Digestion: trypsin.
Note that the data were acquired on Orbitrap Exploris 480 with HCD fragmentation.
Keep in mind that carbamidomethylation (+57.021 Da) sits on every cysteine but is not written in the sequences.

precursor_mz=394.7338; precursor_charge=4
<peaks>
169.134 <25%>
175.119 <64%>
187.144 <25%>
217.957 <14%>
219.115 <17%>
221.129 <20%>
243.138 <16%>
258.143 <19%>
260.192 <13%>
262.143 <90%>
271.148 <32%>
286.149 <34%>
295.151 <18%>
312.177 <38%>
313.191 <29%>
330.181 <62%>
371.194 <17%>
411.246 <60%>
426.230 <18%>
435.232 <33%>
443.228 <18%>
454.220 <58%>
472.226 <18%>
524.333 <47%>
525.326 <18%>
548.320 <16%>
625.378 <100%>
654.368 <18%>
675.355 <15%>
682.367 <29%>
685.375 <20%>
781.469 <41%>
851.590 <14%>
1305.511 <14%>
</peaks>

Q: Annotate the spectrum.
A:
  175.119 y1
  258.143 internal GVT
  286.149 b2
  295.151 y2-NH3
  312.177 y2
  313.191 y5++
  411.246 y3
  454.220 b3-H2O
  472.226 b3
  524.333 y4
  625.378 y5
  654.368 a5
  682.367 b5
  781.469 y7

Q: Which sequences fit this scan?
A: {"ERWPLLGVTIVHR": 0.99}

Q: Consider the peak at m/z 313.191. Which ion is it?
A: What appears at m/z 313.191 is y5++, namely the last 5 residues (TIVHR), charge 2+.

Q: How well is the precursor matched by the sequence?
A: m/z (calc) = 394.7334; error = +1.0 ppm.

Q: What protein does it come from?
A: Molybdopterin synthase catalytic subunit (moaE, Q1LLY5), residues 70 to 82.

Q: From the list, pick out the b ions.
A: b2, b3 and b5.